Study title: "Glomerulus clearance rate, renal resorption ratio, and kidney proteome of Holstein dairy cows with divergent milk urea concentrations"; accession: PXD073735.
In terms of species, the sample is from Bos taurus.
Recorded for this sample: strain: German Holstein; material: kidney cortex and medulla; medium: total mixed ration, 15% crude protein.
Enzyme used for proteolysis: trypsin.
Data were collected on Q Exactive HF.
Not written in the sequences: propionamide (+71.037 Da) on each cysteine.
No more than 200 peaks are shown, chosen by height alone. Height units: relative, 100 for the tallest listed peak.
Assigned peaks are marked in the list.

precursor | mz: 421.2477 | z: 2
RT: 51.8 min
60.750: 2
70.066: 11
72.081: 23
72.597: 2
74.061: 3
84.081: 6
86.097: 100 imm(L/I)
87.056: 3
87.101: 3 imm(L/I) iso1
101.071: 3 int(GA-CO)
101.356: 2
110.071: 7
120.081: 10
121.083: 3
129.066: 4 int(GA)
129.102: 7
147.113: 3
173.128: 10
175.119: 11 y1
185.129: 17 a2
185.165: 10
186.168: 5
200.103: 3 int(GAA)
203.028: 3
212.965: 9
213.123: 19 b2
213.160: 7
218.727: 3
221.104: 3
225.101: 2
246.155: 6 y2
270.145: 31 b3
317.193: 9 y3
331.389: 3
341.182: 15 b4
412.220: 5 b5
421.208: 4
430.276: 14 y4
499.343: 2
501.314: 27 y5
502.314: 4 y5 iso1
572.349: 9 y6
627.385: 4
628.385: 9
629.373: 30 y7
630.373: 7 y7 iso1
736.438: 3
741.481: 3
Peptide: [+27.9949]-AIGAALAAR
Conf.: highly likely, 90%
Modifications: formylation on the N-terminus; Elemental formula: C36H64N12O11; Calculated mass: 840.4818 Da; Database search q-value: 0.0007; Protein's organism: Bos taurus; Measured neutral mass: 840.481 Da; Order taken from the database: A1-I2